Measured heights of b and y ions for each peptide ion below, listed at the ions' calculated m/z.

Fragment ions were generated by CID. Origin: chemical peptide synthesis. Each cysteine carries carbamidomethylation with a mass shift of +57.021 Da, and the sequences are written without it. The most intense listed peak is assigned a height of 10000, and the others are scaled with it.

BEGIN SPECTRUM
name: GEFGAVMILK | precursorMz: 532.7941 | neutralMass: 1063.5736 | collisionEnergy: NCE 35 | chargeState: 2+
# ProductMz|RA|Annotation
187.071|1899|b2
260.197|900|y2
334.140|1801|b3
373.281|1100|y3
391.161|800|b4
439.762|10000|y8^2+
462.198|1899|b5
504.321|4199|y4
561.267|1500|b6
603.390|3000|y5
674.427|1600|y6
692.307|900|b7
731.448|5098|y7
805.391|1100|b8
878.517|6299|y8
918.475|1600|b9
END SPECTRUM

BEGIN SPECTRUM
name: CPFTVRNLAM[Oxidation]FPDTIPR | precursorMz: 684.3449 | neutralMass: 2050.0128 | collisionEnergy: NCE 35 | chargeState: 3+
# ProductMz|RA|Annotation
243.655|200|y4^2+
258.091|400|b2
272.172|700|y2
349.695|2200|y6^2+
381.192|200|b6^2+
385.256|500|y3
405.159|1200|b3
423.229|1100|y7^2+
438.213|300|b7^2+
486.303|5200|y4
494.755|800|b8^2+
496.747|900|y8^2+
506.207|500|b4
530.274|1700|b9^2+
532.266|500|y9^2+
588.808|400|y10^2+
601.330|1600|y5
603.792|5898|b10^2+
605.275|1100|b5
645.829|600|y11^2+
677.326|400|b11^2+
698.383|10000|y6
723.880|1000|y12^2+
761.376|300|b6
773.414|2300|y13^2+
783.366|1600|b13^2+
823.938|4299|y14^2+
845.452|3101|y7
875.419|300|b7
890.431|200|b15^2+
897.472|7700|y15^2+
938.958|300|b16^2+
945.998|1100|y16^2+
988.503|500|b8
992.487|1899|y8
1059.540|1000|b9
1063.524|700|y9
1206.576|600|b10
1353.644|500|b11
END SPECTRUM

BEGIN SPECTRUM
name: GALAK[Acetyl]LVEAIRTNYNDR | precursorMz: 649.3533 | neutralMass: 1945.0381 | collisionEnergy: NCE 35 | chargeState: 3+
# ProductMz|RA|Annotation
242.150|919|b3
313.187|817|b4
404.189|204|y3
469.726|4796|y7^2+
483.293|1938|b5
526.268|2857|y8^2+
561.786|3572|y9^2+
567.252|714|y4
582.859|1531|b11^2+
596.377|2143|b6
626.307|2857|y10^2+
633.382|306|b12^2+
675.842|6736|y11^2+
681.295|408|y5
690.404|306|b13^2+
695.445|1633|b7
732.384|10000|y12^2+
771.936|306|b14^2+
782.343|1020|y6
817.436|7957|y13^2+
824.488|1122|b8
852.955|8774|y14^2+
895.525|1020|b9
909.497|1633|y15^2+
1008.609|2040|b10
END SPECTRUM

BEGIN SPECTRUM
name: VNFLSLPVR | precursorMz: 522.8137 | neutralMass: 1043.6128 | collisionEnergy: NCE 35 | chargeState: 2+
# ProductMz|RA|Annotation
175.119|600|y1
214.119|2000|b2
342.724|600|y6^2+
361.187|2500|b3
371.240|3601|y3
416.258|1300|y7^2+
473.279|8501|y8^2+
474.271|3799|b4
484.324|10000|y4
561.303|500|b5
571.356|6899|y5
674.387|3501|b6
684.440|3501|y6
831.509|6699|y7
870.508|600|b8
945.552|300|y8
END SPECTRUM

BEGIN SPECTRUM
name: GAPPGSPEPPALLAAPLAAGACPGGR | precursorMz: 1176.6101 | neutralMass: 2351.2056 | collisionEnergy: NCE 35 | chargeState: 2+
# ProductMz|RA|Annotation
674.304|100|y7
693.320|100|b8
830.454|300|y18^2+
943.501|400|y20^2+
1026.515|800|y11
1097.552|300|y12
1112.581|10000|y24^2+
1168.589|100|y13
1255.668|100|b14
1281.673|200|y14
1326.705|300|b15
1659.900|500|y18
1885.995|200|y20
END SPECTRUM

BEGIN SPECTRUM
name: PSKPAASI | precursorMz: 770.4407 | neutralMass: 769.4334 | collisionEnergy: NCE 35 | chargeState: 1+
# ProductMz|RA|Annotation
290.171|200|y3
313.187|1700|b3
410.240|200|b4
458.261|10000|y5
481.277|600|b5
552.314|4099|b6
586.356|2000|y6
639.346|3701|b7
673.388|300|y7
END SPECTRUM

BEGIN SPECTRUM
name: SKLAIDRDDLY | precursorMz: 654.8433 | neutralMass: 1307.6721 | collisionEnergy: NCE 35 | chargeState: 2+
# ProductMz|RA|Annotation
216.134|1000|b2
295.165|500|y2
329.218|900|b3
341.164|300|y5^2+
400.255|1100|b4
455.219|400|y7^2+
490.738|100|y8^2+
507.764|3701|b9^2+
513.340|1200|b5
525.219|200|y4
547.280|600|y9^2+
564.306|10000|b10^2+
611.327|1400|y10^2+
628.366|2100|b6
681.320|1801|y5
784.468|800|b7
796.347|2700|y6
899.495|900|b8
909.431|2800|y7
980.468|5298|y8
1014.521|2300|b9
1093.552|5801|y9
1127.605|700|b10
END SPECTRUM

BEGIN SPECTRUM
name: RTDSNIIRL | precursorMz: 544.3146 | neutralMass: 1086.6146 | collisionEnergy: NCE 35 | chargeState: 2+
# ProductMz|RA|Annotation
373.183|6802|b3
478.767|10000|b8^2+
514.371|800|y4
574.258|800|b5
687.342|2800|b6
715.446|7598|y6
800.426|2400|b7
830.473|800|y7
931.521|1600|y8
END SPECTRUM

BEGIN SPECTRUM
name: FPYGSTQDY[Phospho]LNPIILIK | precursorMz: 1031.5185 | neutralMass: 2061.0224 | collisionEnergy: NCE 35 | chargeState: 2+
# ProductMz|RA|Annotation
373.281|2300|y3
408.192|500|b3
465.213|700|b4
486.365|1600|y4
552.245|500|b5
599.449|300|y5
653.293|300|b6
696.502|5000|y6
705.376|200|y11^2+
781.352|1000|b7
799.415|100|y13^2+
810.545|2000|y7
827.926|600|y14^2+
896.378|2700|b8
909.458|2800|y15^2+
923.629|1300|y8
957.984|3899|y16^2+
1139.408|1300|b9
1166.658|2900|y9
1252.492|1700|b10
1281.685|2900|y10
1366.535|10000|b11
1463.588|200|b12
1510.792|1700|y12
1576.672|1300|b13
1597.824|900|y13
1654.845|2100|y14
1689.756|2100|b14
1802.840|700|b15
1817.908|700|y15
1915.924|200|b16
END SPECTRUM